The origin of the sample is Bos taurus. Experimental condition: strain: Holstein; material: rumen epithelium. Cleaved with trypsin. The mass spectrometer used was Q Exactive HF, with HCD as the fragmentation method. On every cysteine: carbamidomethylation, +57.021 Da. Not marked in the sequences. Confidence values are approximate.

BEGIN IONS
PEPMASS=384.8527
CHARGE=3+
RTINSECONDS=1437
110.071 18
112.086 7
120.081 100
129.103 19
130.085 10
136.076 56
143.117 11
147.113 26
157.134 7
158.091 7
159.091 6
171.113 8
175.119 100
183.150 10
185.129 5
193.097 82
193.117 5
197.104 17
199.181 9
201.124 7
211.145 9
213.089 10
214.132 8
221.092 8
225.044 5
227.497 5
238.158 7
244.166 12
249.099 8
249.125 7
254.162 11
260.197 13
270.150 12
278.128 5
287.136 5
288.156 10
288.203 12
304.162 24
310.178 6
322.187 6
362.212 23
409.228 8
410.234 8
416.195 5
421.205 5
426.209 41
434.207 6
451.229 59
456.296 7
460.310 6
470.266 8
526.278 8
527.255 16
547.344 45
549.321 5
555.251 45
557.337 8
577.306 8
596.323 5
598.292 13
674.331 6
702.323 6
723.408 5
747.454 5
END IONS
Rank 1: GRPDEFFER 99%
Mods: none
Molecular formula: C51H73N15O16
Theoretical neutral mass: 1151.5360 Da
Error: +0.3 ppm
Protein: glucuronosyltransferase (UGT1A6, A0AAA9T3U6)
Taxon: Bos taurus
Measured neutral mass: 1151.536 Da
Residues whose order the peaks leave open: G1-R2, P3-D4
Identified fragments:
R-NH3 immonium: 112.086
F immonium: 120.081
y1-NH3: 158.091
y1: 175.119
b2-NH3: 197.104
PD internal: 213.089
b2: 214.132
RP internal: 254.162
b5++: 278.128
y2-NH3: 287.136
y2: 304.162
b7-H2O++: 416.195
b4: 426.209
y3-NH3: 434.207
y3: 451.229
a5: 527.255
b5: 555.251
y4: 598.292
b6: 702.323